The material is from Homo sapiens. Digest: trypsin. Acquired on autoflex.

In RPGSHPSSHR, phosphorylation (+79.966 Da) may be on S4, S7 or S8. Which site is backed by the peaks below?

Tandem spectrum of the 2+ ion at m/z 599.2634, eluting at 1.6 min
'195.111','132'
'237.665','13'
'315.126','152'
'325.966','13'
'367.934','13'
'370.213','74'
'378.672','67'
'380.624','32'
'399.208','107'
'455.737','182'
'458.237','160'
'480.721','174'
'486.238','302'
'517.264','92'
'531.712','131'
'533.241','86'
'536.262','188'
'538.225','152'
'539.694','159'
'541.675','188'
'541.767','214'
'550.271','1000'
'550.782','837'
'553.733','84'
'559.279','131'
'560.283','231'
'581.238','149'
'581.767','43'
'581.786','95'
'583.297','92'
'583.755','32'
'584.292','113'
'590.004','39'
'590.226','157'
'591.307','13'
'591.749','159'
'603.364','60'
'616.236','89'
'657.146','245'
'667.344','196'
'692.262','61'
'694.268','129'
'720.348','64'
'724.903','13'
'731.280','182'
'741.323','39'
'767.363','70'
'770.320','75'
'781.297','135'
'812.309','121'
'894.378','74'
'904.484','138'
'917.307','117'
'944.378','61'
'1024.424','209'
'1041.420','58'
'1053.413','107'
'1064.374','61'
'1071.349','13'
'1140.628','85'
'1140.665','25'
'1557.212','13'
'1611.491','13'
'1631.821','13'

For y_4 at 486.238, y_5 at 583.297 and y_6 at 720.348, S4 gives a match and placement on S7 gives none. Localization to S4 is in line with y_3 at 399.208, y_4 at 486.238 and y_5 at 583.297; localization to S8 is not. S4 carries the modification: RPGS[+79.9663]HPSSHR.

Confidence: 99%
Ions assigned: y_3 +SHR = 399.208 | y_4 +S = 486.238 | y_5 +P = 583.297 | y_6 +H = 720.348 | y_8 +GS[+79.9663] = 944.378 | y_9 +P = 1041.420 | b_5-H3PO4 = 517.264 | b_6-H2O = 694.268 | b_7-H2O = 781.297 | parent-H3PO4++ = 550.271